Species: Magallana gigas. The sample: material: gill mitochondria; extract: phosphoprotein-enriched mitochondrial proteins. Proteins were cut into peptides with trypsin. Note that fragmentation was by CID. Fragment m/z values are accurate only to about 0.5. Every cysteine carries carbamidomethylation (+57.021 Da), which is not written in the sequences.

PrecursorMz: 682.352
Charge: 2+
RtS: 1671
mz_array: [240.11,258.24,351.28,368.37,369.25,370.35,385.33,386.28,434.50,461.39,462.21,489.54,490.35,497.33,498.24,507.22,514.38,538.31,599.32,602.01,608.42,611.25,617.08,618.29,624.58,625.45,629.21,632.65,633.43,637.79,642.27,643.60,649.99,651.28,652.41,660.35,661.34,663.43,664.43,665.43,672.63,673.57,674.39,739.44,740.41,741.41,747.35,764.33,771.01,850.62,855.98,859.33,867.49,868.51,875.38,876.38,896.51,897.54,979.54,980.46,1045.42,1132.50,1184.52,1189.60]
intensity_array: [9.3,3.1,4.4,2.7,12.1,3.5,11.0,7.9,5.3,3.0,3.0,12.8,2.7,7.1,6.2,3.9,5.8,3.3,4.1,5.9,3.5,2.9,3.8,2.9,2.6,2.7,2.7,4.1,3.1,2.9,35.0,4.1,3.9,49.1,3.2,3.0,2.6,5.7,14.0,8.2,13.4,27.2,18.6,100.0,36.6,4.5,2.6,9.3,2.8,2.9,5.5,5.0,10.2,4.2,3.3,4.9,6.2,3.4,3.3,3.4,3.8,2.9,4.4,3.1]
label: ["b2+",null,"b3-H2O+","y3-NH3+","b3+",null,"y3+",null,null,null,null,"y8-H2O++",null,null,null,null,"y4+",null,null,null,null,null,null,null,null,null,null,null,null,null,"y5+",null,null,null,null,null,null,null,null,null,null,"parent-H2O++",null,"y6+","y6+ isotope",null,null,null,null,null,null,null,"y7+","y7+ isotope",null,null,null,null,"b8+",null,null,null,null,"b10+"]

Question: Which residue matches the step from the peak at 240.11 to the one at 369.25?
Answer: Taking the difference yields 129.14, in agreement with glutamate (E), residue mass 129.04.

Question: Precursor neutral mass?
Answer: M = (m/z − 1.00728) × 2 = 1362.689 Da.

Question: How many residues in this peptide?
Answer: 11 residues.

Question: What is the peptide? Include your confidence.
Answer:
1) [Gln->pyro-Glu]-QQEQKPQEPIR, 99%

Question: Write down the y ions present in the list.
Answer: y3, y4, y5, y6 and y7.

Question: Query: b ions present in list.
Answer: b2, b3, b8 and b10.

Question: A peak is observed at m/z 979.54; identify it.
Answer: The ion b8+ accounts for m/z 979.54: the first 8 residues (QQEQKPQE), charge 1+.

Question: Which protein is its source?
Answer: Cystatin domain-containing protein (A0A8W8M191), residues 4 to 14.